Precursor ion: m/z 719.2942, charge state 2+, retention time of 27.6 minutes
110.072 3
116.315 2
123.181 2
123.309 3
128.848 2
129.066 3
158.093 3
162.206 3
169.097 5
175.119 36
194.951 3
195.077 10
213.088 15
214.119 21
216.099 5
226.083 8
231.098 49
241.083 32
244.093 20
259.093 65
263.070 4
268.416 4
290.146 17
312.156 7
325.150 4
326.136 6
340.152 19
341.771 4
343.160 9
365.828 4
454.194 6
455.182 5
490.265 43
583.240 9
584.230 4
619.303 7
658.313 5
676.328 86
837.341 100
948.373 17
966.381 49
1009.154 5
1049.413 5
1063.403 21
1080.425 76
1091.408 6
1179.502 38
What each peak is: y1+ +R = 175.119; y2+ +D = 290.146; y4+ +SI = 490.265; y5+ +E = 619.303; y6+ +G = 676.328; y9+ +N[Deamidated]EC[Carbamidomethyl] = 1080.425; y10+ +V = 1179.502; b2+ +EE = 259.093; y1-NH3+ = 158.093; y6-H2O+ = 658.313; y8-NH3+ = 948.373; y9-NH3+ = 1063.403; b2-H2O+ = 241.083; b3-H2O+ = 340.152; b4-H2O+ = 455.182; b5-H2O+ = 584.230; a2+ = 231.098
Call: EEVN[Deamidated]EC[Carbamidomethyl]GESIDR - 0.99
Modifications: deamidation on N4 and carbamidomethylation on C6
Elemental formula: C55H88N16O27S
Monoisotopic mass: 1436.5726 Da
Precursor mass error: +0.9 ppm
Intensity explained: 61%
Cleavages seen: 7 of 11
From protein: Pleckstrin homology domain-containing family A member 1 (PLEKHA1, Q9HB21)
Observed mass: 1436.574 Da

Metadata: Source organism: Homo sapiens. Protein cleavage by trypsin. Acquired with HCD fragmentation.